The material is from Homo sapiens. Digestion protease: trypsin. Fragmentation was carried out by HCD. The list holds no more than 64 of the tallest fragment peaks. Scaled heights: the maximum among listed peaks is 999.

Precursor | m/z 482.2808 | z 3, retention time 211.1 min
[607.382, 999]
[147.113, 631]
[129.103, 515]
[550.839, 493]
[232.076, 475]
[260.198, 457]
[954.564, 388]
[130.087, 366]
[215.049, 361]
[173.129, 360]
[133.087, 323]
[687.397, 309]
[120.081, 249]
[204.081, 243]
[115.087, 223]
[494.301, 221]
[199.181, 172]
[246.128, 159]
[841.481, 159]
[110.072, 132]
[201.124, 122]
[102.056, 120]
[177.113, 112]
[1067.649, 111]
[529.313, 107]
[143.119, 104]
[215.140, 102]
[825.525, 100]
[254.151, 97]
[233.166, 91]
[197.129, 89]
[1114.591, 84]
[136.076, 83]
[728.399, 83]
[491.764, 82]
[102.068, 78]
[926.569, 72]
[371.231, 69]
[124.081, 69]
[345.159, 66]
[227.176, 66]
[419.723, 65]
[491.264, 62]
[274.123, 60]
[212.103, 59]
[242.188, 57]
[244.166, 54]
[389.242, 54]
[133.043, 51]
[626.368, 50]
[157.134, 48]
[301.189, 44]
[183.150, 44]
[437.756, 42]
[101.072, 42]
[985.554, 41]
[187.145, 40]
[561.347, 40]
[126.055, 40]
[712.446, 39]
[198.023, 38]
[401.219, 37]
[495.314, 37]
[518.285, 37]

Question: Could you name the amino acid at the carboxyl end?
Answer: K, that is, lysine.

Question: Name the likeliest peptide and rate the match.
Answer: AC[Carbamidomethyl]LILRSIEELK
ID confidence: firm

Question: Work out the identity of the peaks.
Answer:
E immonium: 102.056
y1-H2O: 129.103
y1-NH3: 130.087
C(cam) immonium: 133.043
y1: 147.113
int SI-CO: 173.129
int LI-CO: 199.181
int SI: 201.124
a2: 204.081
int LI: 227.176
b2: 232.076
y2-H2O: 242.188
int C[Carbamidomethyl]L-CO: 246.128
y2: 260.198
int C[Carbamidomethyl]L: 274.123
b3: 345.159
y3-H2O: 371.231
y3: 389.242
y7++: 437.756
y8++: 494.301
y4: 518.285
y9++: 550.839
y10++: 607.382
y11++: 687.397

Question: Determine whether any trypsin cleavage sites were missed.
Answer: Yes, 1; the enzyme did not cut after R6.

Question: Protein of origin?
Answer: Signal recognition particle subunit SRP72 (SRP72, O76094), residues 392 to 403.